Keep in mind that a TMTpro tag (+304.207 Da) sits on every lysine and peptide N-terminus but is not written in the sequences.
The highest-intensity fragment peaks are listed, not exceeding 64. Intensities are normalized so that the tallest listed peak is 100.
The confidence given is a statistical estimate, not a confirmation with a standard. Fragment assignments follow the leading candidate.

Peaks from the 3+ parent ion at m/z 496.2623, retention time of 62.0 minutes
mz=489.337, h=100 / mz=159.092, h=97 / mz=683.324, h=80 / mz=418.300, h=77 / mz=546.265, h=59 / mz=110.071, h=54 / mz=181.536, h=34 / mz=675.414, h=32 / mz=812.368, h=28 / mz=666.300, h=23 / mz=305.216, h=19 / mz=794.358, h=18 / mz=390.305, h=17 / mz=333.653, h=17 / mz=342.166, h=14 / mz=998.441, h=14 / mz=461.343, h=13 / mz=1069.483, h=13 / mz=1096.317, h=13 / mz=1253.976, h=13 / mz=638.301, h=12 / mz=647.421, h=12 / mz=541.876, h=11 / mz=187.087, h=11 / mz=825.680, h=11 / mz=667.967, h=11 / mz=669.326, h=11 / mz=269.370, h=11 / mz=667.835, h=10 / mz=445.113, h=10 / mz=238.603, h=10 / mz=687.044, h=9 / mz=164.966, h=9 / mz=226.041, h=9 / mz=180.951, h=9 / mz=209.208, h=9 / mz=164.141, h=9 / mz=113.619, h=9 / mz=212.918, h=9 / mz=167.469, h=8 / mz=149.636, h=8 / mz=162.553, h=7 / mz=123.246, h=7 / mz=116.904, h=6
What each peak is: {"H immonium": 110.071, "W immonium": 159.092, "tag ion": 305.216, "y6-NH3++": 333.653, "y6++": 342.166, "a1+": 390.305, "b1+": 418.300, "a2+": 461.343, "b2+": 489.337, "y5+": 546.265, "a3+": 647.421, "y6-NH3+": 666.300, "b3+": 675.414, "y6+": 683.324, "y7-H2O+": 794.358, "y7+": 812.368, "y8+": 998.441, "y9+": 1069.483}
Top hit: LAWEHGRGEQ (very high)
Calculated monoisotopic mass: 1485.7649 Da | Precursor mass error: +0.1 ppm | Precursor neutral mass: 1485.765 Da

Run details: The sample comes from Mus musculus. Cortex synaptic (Triton-insoluble) fraction; urea/thiourea extraction, barocycler trypsin digestion, TMTpro 16plex labelling, high-pH reversed-phase fractionation with concatenation; nanoLC C18 on Orbitrap Eclipse with FAIMS (CV -45/-60/-75), HCD MS2. Recorded for this sample: strain: Ts65Dn x B6C3F1 offspring; material: cerebral cortex synaptic fraction; extract: Triton-insoluble synaptic fraction. Enzyme used for proteolysis: trypsin.